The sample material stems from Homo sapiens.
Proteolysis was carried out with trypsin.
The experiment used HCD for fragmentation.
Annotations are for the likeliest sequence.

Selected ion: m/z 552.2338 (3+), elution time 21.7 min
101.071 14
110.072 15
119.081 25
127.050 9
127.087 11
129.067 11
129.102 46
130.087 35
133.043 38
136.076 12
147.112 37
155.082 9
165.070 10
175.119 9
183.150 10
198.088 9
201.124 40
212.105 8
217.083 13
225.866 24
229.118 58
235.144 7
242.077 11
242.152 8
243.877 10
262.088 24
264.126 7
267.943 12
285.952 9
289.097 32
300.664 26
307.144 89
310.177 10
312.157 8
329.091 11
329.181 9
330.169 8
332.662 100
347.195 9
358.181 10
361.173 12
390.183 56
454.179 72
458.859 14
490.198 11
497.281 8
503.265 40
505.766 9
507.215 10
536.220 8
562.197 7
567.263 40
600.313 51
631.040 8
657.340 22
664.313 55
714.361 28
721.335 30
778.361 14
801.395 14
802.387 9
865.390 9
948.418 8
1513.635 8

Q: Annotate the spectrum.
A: 101.071 is immonium Q; 127.087 is internal GP-CO; 129.102 is y1-H2O; 130.087 is y1-NH3; 133.043 is immonium C(cam); 147.112 is y1; 155.082 is internal GP; 201.124 is a2; 212.105 is internal GGP; 217.083 is internal DT; 229.118 is b2; 262.088 is internal TC(+57.02); 289.097 is internal C(+57.02)Q; 300.664 is y5-CH4SO²⁺; 307.144 is y2; 312.157 is b3-H2O; 330.169 is b3; 332.662 is y5²⁺; 358.181 is internal PLM(+15.99); 361.173 is y6²⁺; 390.183 is y3-CH4SO; 454.179 is y3; 490.198 is b4; 503.265 is y4-CH4SO; 567.263 is y4; 657.340 is y6-CH4SO; 664.313 is y5; 714.361 is y7-CH4SO; 721.335 is y6; 778.361 is y7; 801.395 is y8-CH4SO; 865.390 is y8

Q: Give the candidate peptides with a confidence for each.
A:
1) IDTC(+57.02)QGDSGGPLM(+15.99)C(+57.02)K | 0.99

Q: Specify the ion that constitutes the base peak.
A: The peak at m/z 332.662 is the ion y5²⁺, which here means the last 5 residues (PLMCK), charge 2+.

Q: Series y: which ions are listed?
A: y1, y2, y3, y4, y5, y6, y7 and y8.

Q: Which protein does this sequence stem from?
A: Acrosin (ACR, P10323), residues 233 to 247.